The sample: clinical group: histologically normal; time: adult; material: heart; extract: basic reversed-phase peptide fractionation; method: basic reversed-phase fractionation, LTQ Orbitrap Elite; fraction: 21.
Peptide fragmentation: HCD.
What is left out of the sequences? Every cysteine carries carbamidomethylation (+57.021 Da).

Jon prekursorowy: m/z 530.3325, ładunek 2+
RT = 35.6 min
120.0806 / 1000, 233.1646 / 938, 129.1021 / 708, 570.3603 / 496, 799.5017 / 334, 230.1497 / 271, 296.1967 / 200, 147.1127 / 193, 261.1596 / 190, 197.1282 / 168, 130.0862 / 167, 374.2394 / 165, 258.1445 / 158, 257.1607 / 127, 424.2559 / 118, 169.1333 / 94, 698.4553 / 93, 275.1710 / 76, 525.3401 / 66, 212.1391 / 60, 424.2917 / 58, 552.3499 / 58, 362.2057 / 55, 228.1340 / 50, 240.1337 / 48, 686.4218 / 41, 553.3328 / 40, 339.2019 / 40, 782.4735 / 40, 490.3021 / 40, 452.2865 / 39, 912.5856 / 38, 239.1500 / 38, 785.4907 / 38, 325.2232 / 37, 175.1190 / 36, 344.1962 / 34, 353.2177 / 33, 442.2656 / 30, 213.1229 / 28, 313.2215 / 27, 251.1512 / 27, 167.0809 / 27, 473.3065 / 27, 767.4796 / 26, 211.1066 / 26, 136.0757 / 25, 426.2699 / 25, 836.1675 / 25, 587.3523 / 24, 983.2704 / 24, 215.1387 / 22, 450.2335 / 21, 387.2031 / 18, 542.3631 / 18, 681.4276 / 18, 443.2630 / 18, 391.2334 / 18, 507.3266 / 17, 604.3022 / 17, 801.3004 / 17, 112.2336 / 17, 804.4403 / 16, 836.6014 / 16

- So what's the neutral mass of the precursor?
  1058.650 Da, the result of (m/z minus 1.00728) times 2.

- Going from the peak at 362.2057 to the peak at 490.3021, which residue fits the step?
  Here the gap is 128.0964, a match for lysine (K) with its residue mass of 128.0950.

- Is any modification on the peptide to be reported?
  None.

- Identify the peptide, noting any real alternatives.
  FITKPVVQK
Conf.: 99%

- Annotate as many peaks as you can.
  - 120.0806: imm(F)
- 129.1021: y1-18
- 130.0862: y1-17
- 147.1127: y1
- 169.1333: int PV-28
- 197.1282: int PV
- 212.1391: int TK-18
- 215.1387: int IT
- 228.1340: int VQ
- 230.1497: int TK
- 233.1646: a2
- 257.1607: y2-18
- 258.1445: y2-17
- 261.1596: b2
- 275.1710: y2
- 296.1967: int PVV
- 325.2232: int KPV
- 344.1962: b3-18
- 362.2057: b3
- 374.2394: y3
- 424.2559: int PVVQ
- 424.2917: int KPVV
- 426.2699: int TKPV
- 473.3065: y4
- 490.3021: b4
- 553.3328: y5-17
- 570.3603: y5
- 587.3523: b5
- 681.4276: y6-17
- 686.4218: b6
- 698.4553: y6
- 767.4796: b7-18
- 782.4735: y7-17
- 785.4907: b7
- 799.5017: y7
- 912.5856: y8

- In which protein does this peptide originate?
  Titin (TTN, Q8WZ42), residues 1084 to 1092.

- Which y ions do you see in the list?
  y1, y2, y3, y4, y5, y6, y7 and y8.